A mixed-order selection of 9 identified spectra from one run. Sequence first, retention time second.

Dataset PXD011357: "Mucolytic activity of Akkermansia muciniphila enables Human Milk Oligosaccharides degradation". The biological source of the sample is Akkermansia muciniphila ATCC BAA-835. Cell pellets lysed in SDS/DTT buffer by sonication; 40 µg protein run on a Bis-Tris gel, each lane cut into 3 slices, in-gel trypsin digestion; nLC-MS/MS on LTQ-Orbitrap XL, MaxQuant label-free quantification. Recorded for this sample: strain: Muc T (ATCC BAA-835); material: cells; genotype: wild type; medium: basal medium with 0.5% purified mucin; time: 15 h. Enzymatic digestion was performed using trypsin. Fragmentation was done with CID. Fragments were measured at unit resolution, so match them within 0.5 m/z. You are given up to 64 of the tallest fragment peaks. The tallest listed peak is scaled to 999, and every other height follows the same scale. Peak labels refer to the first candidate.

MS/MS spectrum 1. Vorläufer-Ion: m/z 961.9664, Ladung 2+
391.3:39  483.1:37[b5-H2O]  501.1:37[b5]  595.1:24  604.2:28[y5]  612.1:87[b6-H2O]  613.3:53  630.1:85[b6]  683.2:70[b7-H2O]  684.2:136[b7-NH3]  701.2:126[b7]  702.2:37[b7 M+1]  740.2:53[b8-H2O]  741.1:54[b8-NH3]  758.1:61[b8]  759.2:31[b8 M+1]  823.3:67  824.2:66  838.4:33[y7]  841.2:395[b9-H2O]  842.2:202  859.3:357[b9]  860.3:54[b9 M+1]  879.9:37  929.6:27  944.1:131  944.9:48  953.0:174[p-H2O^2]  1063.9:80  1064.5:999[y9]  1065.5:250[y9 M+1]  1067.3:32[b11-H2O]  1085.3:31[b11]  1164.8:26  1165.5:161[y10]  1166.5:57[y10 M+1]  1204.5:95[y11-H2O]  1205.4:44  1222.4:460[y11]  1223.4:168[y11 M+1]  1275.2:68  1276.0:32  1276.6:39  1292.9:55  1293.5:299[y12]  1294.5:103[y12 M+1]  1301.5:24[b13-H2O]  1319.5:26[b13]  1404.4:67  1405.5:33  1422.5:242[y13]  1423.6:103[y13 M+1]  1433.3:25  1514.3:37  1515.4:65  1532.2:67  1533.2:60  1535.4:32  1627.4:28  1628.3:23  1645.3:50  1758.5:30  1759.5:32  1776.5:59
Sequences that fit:
#1 GDNTLEAGTPESFNVLMK, 99%
tR = 38.3 min

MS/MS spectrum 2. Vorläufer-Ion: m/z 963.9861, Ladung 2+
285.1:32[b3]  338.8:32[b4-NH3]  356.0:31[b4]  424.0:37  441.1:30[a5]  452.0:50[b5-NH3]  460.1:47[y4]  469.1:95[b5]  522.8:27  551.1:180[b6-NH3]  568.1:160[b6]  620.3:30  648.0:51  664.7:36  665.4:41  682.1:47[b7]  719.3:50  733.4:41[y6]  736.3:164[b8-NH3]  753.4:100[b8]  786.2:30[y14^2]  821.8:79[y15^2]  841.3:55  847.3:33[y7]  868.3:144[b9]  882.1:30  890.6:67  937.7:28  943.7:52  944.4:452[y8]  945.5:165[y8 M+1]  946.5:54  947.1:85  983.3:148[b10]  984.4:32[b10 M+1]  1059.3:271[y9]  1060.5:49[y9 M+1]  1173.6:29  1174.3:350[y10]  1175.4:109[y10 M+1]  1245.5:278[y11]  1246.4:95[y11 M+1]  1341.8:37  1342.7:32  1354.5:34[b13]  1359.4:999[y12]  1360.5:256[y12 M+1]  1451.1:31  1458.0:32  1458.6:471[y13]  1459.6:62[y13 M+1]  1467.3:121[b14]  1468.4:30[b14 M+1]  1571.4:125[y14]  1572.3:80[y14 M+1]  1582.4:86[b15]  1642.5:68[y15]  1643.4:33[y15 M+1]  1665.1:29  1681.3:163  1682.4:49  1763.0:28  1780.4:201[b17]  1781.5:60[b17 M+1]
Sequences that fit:
#1 NGLALVNADDPNC(+57.02)LDVVK, 99%
tR = 35.3 min

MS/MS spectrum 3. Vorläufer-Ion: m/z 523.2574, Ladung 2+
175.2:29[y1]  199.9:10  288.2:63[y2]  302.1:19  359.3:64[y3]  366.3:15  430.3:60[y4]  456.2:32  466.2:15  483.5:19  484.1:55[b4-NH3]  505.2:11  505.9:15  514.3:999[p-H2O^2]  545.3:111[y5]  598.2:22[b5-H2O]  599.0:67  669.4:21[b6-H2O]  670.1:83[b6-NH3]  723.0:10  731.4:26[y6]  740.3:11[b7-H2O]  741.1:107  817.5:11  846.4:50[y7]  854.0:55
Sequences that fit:
#1 QADWDAALR, 99%
tR = 27.1 min

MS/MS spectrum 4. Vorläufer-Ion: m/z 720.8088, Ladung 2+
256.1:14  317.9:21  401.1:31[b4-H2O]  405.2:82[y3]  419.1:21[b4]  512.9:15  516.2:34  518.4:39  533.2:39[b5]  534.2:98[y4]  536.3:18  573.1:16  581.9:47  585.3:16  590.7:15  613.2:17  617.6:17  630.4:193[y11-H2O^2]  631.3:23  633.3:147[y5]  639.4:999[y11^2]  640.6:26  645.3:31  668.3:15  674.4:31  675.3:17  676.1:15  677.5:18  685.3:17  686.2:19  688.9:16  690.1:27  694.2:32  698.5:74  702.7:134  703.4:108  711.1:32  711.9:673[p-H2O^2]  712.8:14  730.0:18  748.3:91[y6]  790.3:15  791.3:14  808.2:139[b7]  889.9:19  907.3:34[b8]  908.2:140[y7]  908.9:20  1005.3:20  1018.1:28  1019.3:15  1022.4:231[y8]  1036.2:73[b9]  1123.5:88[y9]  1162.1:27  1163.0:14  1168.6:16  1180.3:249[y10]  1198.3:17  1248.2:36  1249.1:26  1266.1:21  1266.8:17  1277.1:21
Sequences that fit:
#1 YPGTNC(+57.02)DVETER, 99%
tR = 14.3 min

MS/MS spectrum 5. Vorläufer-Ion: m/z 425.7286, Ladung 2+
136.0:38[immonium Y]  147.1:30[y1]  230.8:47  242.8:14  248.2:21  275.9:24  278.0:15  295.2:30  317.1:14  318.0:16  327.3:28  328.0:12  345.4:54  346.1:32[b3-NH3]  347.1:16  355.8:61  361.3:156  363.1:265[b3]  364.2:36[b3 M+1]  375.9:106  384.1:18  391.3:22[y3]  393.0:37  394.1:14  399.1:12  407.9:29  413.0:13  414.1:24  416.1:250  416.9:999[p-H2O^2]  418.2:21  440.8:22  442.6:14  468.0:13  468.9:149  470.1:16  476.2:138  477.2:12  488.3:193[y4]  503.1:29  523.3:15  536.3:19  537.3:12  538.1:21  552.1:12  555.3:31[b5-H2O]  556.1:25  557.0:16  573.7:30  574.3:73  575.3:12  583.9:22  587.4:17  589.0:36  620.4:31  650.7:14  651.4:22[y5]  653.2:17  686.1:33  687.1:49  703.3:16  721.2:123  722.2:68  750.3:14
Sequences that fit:
#1 QAYPLMK, 99%
tR = 20.9 min

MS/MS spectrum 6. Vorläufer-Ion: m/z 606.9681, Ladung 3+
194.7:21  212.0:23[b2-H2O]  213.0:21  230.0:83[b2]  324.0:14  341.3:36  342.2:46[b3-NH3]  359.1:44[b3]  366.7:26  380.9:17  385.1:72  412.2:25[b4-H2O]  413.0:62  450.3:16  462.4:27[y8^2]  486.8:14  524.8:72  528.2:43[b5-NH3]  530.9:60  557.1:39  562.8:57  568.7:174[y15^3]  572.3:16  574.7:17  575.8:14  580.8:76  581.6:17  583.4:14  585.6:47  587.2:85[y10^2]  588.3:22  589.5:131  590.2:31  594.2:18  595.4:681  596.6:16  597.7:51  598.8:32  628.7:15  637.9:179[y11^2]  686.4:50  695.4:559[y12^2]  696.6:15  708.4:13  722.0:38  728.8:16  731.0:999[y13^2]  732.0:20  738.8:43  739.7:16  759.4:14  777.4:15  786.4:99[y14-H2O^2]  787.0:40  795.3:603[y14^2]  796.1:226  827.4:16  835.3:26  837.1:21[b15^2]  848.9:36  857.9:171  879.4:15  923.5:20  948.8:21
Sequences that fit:
#1 DNEADTLHYGKEVSLK, 99%
tR = 21.6 min

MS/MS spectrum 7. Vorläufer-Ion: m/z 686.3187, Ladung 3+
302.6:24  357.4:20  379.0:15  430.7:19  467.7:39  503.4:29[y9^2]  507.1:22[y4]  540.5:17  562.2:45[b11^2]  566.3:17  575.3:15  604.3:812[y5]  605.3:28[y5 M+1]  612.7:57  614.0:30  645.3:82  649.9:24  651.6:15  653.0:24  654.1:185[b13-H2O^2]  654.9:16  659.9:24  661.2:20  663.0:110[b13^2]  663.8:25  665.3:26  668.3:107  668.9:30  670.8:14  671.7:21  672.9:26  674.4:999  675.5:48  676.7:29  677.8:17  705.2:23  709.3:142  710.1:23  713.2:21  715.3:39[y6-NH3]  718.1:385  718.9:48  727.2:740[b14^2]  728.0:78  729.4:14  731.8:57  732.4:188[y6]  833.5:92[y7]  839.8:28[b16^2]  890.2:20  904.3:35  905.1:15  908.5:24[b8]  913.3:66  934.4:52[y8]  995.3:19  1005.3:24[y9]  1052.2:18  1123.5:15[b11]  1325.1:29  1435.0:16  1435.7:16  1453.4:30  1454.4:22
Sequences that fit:
#1 EVSHEPTQSGATTQPQM(+15.99)GR, 99%
tR = 8.6 min

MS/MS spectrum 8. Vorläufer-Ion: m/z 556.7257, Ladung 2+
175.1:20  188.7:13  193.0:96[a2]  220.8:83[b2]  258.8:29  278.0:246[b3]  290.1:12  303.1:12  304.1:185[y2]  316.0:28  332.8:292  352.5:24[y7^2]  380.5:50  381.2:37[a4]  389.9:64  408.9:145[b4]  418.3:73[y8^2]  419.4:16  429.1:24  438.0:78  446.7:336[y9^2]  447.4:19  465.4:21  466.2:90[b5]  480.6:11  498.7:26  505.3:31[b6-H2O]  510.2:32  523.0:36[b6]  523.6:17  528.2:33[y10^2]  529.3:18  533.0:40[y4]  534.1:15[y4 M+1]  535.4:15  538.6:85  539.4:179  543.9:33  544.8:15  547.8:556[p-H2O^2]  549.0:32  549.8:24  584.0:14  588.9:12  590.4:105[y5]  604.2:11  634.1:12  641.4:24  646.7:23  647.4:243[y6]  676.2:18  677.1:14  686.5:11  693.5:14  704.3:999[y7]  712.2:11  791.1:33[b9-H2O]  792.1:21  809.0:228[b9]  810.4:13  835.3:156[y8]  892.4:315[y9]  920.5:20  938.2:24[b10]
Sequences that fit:
#1 GYGMGGGNDER, 99%
tR = 12.1 min

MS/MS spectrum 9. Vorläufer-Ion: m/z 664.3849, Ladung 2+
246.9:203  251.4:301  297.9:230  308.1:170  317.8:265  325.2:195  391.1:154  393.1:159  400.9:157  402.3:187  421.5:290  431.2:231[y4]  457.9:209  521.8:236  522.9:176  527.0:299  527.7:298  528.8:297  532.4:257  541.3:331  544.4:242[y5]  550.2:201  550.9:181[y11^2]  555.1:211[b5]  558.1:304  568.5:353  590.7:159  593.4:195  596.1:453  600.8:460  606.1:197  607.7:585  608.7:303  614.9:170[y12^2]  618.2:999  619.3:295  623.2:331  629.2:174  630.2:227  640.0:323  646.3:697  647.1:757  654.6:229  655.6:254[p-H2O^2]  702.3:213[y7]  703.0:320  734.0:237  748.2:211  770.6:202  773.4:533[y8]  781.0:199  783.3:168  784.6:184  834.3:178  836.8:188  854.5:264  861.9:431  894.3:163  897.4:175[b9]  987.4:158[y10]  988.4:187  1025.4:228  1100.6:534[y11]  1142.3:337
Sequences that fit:
#1 VQIDVAGTLLNGK, 99%
tR = 35.5 min